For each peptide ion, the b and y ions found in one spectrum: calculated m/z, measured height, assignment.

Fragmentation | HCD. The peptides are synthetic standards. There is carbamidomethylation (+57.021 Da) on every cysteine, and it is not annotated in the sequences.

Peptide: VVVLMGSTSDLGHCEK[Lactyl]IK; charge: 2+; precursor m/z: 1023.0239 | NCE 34
147.113 = 17 y1, 199.144 = 100 b2, 260.197 = 12 y2, 298.213 = 96 b3, 411.297 = 18 b4, 460.313 = 6 y3, 589.356 = 8 y4, 943.467 = 9 y7

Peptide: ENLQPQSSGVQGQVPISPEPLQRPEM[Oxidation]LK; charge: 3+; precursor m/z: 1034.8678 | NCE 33
147.113 = 7 y1, 244.093 = 100 b2, 357.177 = 44 b3, 407.232 = 4 y3, 485.235 = 14 b4, 564.316 = 24 y9++, 633.328 = 7 y5, 677.363 = 24 y11++, 720.879 = 33 y12++, 789.429 = 6 y6,
825.948 = 67 y14++, 875.482 = 11 y15++, 968.022 = 11 y17++, 1110.096 = 9 y20++, 1127.624 = 30 y9, 1197.128 = 13 y22++, 1256.667 = 5 y10, 1309.684 = 77 y24++, 1353.719 = 42 y11, 1440.752 = 32 y12,
1650.888 = 78 y14, 1749.957 = 5 y15

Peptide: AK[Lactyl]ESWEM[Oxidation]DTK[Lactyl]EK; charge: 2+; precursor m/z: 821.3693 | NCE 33
147.113 = 100 y1, 272.160 = 56 b2, 276.155 = 77 y2, 401.203 = 16 b3, 476.271 = 15 y3, 577.319 = 10 y4, 692.346 = 11 y5, 785.851 = 21 y11++, 803.357 = 25 b6, 839.382 = 15 y6,
968.424 = 24 y7, 1154.503 = 16 y8, 1241.535 = 12 y9, 1370.578 = 16 y10

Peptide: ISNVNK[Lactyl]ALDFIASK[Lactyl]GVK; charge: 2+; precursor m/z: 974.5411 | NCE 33
147.113 = 17 y1, 201.123 = 14 b2, 246.181 = 4 y2, 303.203 = 19 y3, 315.166 = 61 b3, 414.235 = 22 b4, 503.319 = 24 y4, 528.278 = 21 b5, 590.351 = 45 y5, 661.388 = 57 y6,
728.394 = 16 b6, 774.472 = 24 y7, 799.431 = 9 b7, 874.483 = 4 y15++, 921.540 = 39 y8, 1036.567 = 66 y9, 1149.651 = 75 y10, 1220.688 = 100 y11, 1420.805 = 34 y12, 1534.848 = 42 y13,
1633.916 = 5 y14

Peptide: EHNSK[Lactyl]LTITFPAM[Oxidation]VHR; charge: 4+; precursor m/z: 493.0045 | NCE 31
175.119 = 49 y1, 206.127 = 3 y3++, 242.795 = 2 y6+++, 267.109 = 11 b2, 312.178 = 17 y2, 325.501 = 1 y8+++, 334.654 = 7 b5++, 363.195 = 2 y9+++, 363.689 = 100 y6++, 381.152 = 8 b3,
391.196 = 8 b6++, 411.246 = 17 y3, 437.224 = 42 y7++, 441.719 = 1 b7++, 468.184 = 25 b4, 471.245 = 8 b12+++, 487.747 = 7 y8++, 498.261 = 2 b8++, 553.280 = 6 b14+++, 558.282 = 15 y4,
629.319 = 14 y5, 668.300 = 33 b5, 706.364 = 3 b12++, 726.372 = 61 y6, 751.413 = 5 y12++, 781.384 = 13 b6, 829.416 = 1 b14++, 873.440 = 10 y7, 882.432 = 2 b7, 974.488 = 7 y8,
995.516 = 2 b8

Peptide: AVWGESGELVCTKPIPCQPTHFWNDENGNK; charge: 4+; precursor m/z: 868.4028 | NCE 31
147.113 = 69 y1, 171.113 = 60 b2, 261.156 = 47 y2, 318.177 = 17 y3, 414.214 = 24 b4, 432.220 = 14 y4, 543.256 = 9 b5, 561.263 = 21 y5, 630.773 = 8 y10++, 729.823 = 21 y12++,
761.692 = 16 y19+++, 814.411 = 6 b15++, 815.035 = 7 y20+++, 873.868 = 17 y14++, 885.753 = 16 y22+++, 922.394 = 100 y15++, 929.436 = 5 b9, 976.412 = 13 y8, 976.785 = 42 y25+++, 978.937 = 10 y16++,
1019.799 = 5 y26+++, 1027.463 = 36 y17++, 1028.505 = 8 b10, 1038.806 = 28 y27+++, 1055.508 = 2 b19++, 1123.480 = 27 y9, 1222.050 = 29 y20++, 1260.539 = 32 y10

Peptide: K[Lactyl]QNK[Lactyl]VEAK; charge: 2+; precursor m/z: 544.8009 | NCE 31
147.113 = 35 y1, 218.150 = 100 y2, 322.174 = 3 b4++, 329.182 = 51 b2, 347.193 = 16 y3, 371.708 = 2 b5++, 436.230 = 1 b6++, 443.225 = 16 b3, 444.743 = 1 y7++, 446.261 = 28 y4,
643.341 = 15 b4, 646.377 = 11 y5, 742.409 = 10 b5, 760.420 = 80 y6, 871.452 = 19 b6, 888.479 = 19 y7, 942.489 = 3 b7

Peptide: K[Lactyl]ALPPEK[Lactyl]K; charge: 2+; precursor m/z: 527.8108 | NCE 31
147.113 = 24 y1, 272.160 = 60 b2, 335.692 = 7 y5++, 347.229 = 12 y2, 385.245 = 67 b3, 476.271 = 1 y3, 482.297 = 3 b4, 573.324 = 15 y4, 670.377 = 100 y5, 708.393 = 1 b6,
783.461 = 25 y6, 854.498 = 9 y7

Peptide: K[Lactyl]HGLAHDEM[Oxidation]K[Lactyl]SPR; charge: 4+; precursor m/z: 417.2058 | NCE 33
136.589 = 3 y2++, 175.119 = 56 y1, 180.106 = 3 y3++, 239.466 = 1 b6+++, 272.172 = 100 y2, 320.823 = 2 b8+++, 338.182 = 40 b2, 353.681 = 2 y5++, 358.696 = 7 b6++, 359.204 = 39 y3,
395.204 = 8 b3, 416.209 = 29 b7++, 480.730 = 32 b8++, 508.288 = 8 b4, 554.248 = 12 b9++, 559.320 = 11 y4, 579.325 = 13 b5, 716.384 = 4 b6, 831.411 = 4 b7, 960.453 = 3 b8

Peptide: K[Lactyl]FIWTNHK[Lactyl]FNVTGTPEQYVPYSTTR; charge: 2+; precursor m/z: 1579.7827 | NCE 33
348.192 = 35 b2, 461.276 = 41 b3, 724.362 = 100 y6, 823.431 = 23 y7, 1114.553 = 19 y9, 1199.621 = 21 b8, 1340.648 = 40 y11, 1599.765 = 19 y14

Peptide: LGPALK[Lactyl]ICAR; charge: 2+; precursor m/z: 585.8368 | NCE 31
171.113 = 18 b2, 175.119 = 100 y1, 246.156 = 4 y2, 268.166 = 23 b3, 339.203 = 13 b4, 452.287 = 7 b5, 500.784 = 17 y8++, 832.471 = 3 y6, 1057.582 = 13 y9